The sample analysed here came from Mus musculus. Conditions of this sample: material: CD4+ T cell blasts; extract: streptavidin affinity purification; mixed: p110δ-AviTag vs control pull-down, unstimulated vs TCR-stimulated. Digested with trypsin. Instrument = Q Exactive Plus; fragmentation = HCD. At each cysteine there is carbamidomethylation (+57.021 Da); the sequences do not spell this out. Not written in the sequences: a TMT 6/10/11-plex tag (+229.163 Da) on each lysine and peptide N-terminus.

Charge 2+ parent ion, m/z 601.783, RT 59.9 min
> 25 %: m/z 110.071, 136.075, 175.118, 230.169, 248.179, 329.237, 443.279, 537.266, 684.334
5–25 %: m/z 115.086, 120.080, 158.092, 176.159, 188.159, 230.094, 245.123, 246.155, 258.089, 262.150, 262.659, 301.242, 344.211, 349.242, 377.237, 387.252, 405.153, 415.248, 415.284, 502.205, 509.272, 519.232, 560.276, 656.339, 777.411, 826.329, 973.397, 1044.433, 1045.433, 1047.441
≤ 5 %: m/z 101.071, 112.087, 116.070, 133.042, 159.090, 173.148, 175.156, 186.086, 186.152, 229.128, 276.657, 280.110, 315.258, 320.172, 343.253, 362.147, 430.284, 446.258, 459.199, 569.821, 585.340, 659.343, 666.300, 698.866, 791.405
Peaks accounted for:
y1	175.118
y2	262.150
y4	519.232
y5	666.300
y6	826.329
b1	377.237
b2	537.266
b3	684.334
y1-NH3	158.092
y2-NH3	245.123
y3-NH3	405.153
y4-NH3	502.205
a1	349.242
a2	509.272
a3	656.339
immonium R-NH3	112.087
immonium F	120.080
immonium C(cam)	133.042
intact tag	230.169
Match: FCFPCSR, 99%
PTMs: only the fixed ones; Formula: C50[13C]4H80N13[15N]O13S2; Explained intensity: 40%; Order taken from the database: P4-C5